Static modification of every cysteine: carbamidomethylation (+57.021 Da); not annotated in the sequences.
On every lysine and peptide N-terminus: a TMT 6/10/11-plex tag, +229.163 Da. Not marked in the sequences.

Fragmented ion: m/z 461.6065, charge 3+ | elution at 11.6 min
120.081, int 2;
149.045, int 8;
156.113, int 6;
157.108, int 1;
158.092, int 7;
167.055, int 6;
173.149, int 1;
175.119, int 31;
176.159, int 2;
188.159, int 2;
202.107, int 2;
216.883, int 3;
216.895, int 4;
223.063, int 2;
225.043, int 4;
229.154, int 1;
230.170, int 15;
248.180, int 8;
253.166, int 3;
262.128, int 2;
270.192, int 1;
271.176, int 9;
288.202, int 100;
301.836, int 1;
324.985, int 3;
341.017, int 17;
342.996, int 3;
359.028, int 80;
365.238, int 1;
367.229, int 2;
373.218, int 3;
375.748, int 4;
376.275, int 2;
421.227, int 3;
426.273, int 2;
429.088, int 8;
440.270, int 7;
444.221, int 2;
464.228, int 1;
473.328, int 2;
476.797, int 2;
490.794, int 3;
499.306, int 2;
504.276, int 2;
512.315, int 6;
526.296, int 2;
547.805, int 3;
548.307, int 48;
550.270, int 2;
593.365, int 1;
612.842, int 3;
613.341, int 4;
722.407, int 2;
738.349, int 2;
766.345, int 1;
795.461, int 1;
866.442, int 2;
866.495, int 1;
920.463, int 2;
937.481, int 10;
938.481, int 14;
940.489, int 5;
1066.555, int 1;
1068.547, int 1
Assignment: KYETDIR [very likely, 95%]
PTMs: only the fixed ones
Intensity explained: 48%
Bond coverage: 5 of 6
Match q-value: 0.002
Protein: Paramyosin (A0A286QYA2)
Residues: 540-546
Peak annotations: 175.119 (y1), 288.202 (y2), 504.276 (y4), 375.748 (b2^2), 440.270 (b3^2), 490.794 (b4^2), 548.307 (b5^2), 157.108 (y1-H2O), 158.092 (y1-NH3), 270.192 (y2-H2O), 271.176 (y2-NH3), 230.170 (intact tag)

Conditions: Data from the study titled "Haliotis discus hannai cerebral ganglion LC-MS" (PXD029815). The biological material was derived from Haliotis discus hannai. Conditions of this sample: run type: fraction series; material: cerebral ganglion; time of day: 00:00 (group D) and 12:00 (group L) mixed in TMT set. The proteins had been digested by trypsin. Fragmentation was carried out by HCD, with LTQ FT as the instrument.